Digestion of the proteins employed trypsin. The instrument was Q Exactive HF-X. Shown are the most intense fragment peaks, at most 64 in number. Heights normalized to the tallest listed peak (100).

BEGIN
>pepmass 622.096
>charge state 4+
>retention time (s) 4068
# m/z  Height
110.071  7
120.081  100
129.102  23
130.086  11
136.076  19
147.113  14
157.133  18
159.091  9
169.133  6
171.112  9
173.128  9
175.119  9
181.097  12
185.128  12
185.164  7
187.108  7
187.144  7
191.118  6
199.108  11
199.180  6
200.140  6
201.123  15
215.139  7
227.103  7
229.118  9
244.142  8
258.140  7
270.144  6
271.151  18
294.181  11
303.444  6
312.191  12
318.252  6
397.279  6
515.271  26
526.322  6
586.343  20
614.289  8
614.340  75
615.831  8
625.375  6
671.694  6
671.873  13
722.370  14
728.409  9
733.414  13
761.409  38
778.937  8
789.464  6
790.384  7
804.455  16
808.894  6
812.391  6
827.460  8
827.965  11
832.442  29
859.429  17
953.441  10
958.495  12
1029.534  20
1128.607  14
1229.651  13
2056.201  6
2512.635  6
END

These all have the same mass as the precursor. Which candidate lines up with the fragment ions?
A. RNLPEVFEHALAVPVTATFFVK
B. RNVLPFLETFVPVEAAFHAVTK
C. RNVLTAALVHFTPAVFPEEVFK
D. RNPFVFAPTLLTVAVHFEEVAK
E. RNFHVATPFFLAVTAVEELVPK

Best fit: D
Totals of matched b and y ions: 2 for A, 2 for B, 3 for C, 17 for D and 2 for E.

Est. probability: 99%
What each peak is:
  120.081 immonium F
  614.340 b5
  761.409 b6
  832.442 b7
  515.271 b4
  129.102 y1-H2O
  1029.534 y9
  586.343 a5
  271.151 b2
  859.429 y7
  804.455 a7
  201.123 y2-NH3
  722.370 y6
  147.113 y1
  1128.607 y10
  733.414 a6
  1229.651 y11
  671.873 y12^2
  312.191 internal PTL
  181.097 internal PT-H2O
  958.495 y8
  130.086 y1-NH3
  294.181 internal PTL-H2O
  827.965 y15^2+i
  199.108 internal PT
  728.409 y13^2
  171.112 internal VA
  229.118 internal EV
  778.937 y14^2
  827.460 y15^2
  258.140 b4^2
  187.144 internal TL-CO
  215.139 internal TL
  110.071 immonium H
  200.140 y2-H2O
  270.144 internal APT
  526.322 internal PTLLT